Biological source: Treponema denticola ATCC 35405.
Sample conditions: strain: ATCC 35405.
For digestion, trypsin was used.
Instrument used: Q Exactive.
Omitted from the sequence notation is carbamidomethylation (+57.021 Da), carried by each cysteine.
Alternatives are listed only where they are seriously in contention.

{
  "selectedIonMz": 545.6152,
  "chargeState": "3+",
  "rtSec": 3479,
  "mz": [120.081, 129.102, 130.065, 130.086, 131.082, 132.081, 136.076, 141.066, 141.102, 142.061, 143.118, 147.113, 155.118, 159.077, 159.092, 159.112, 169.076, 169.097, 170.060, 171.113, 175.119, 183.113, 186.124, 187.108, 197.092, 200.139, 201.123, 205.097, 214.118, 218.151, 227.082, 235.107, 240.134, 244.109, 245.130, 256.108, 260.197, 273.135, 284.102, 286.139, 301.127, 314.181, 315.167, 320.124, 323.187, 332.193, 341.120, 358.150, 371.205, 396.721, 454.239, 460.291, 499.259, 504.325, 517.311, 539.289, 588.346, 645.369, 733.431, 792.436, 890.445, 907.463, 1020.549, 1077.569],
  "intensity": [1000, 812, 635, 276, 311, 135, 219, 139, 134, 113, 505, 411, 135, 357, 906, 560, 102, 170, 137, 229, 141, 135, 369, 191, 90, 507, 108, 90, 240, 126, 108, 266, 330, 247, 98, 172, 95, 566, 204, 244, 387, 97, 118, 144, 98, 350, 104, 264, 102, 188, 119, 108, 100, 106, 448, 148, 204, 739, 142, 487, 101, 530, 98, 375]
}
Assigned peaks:
  147.113 y1 +K
  218.151 y2 +A
  332.193 y3 +N
  460.291 y4 +K
  517.311 y5 +G
  588.346 y6 +A
  645.369 y7 +G
  323.187 y7^2
  792.436 y8 +F
  396.721 y8^2
  907.463 y9 +D
  454.239 y9^2
  1020.549 y10 +I
  1077.569 y11 +G
  539.289 y11^2
  159.077 b2 +AS
  129.102 y1-18
  130.086 y1-17
  200.139 y2-18
  201.123 y2-17
  314.181 y3-18
  315.167 y3-17
  890.445 y9-17
  141.066 b2-18
  240.134 b3-18
  131.082 a2
  143.118 int GI-28
  159.112 int SV-28
  169.097 int SV-18
  171.113 int GI
  186.124 int GK
  187.108 int SV
  205.097 int FG
  214.118 int VN
  244.109 int WG
  286.139 int GID
  320.124 int DFG
  358.150 int NWG
  371.205 int AGKN
  120.081 imm. F
  159.092 imm. W
Proposed peptide: ASVNWGIDFGAGKNAK
P(correct): 99%
Lower-ranked matches: none found
PTMs: none; Formula: C73H111N21O22; Monoisotopic mass: 1633.8213 Da; Explained intensity: 75%; Cleavages seen: 12 of 15; From protein: Major outer sheath protein (TDE_0405, F7IWF6); Species: Treponema denticola; Neutral mass: 1633.824 Da; Order taken from the database: A1-S2, V3-W5